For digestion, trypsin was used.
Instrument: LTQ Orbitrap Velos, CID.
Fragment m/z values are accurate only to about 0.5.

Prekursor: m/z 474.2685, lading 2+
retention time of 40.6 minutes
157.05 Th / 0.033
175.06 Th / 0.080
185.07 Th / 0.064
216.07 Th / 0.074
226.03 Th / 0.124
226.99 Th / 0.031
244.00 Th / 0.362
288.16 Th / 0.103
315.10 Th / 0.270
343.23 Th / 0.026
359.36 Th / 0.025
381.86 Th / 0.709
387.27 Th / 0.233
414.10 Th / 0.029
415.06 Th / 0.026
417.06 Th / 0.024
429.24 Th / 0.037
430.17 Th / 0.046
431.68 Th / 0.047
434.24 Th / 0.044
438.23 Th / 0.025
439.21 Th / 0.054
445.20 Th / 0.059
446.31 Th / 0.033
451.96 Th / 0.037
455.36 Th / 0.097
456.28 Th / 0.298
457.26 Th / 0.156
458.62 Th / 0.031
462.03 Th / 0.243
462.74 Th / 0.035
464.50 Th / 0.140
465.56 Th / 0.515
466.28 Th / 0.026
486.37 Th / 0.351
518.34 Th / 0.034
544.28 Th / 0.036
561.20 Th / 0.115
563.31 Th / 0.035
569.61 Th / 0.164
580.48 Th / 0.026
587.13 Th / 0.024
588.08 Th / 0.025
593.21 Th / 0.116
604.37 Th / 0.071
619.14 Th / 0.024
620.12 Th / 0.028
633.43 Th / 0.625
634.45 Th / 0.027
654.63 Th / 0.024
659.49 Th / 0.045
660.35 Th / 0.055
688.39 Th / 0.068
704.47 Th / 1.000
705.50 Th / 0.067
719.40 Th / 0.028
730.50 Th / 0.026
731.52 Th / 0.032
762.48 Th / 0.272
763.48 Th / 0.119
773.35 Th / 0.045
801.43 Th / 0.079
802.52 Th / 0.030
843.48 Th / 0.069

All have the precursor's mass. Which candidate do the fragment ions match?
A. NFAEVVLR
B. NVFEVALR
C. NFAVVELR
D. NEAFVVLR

D
b and y ions with a match: 11 for A, 8 for B, 6 for C and 13 for D.

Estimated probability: 99%
What each peak is:
m/z 157.05: y(1)-18
m/z 175.06: y(1)
m/z 216.07: a(2)
m/z 226.03: b(2)-18
m/z 244.00: b(2)
m/z 288.16: y(2)
m/z 315.10: b(3)
m/z 387.27: y(3)
m/z 445.20: b(4)-17
m/z 462.03: b(4)
m/z 465.56: precursor-18^2
m/z 486.37: y(4)
m/z 544.28: b(5)-17
m/z 561.20: b(5)
m/z 633.43: y(5)
m/z 634.45: y(5) iso1
m/z 660.35: b(6)
m/z 704.47: y(6)
m/z 705.50: y(6) iso1
m/z 773.35: b(7)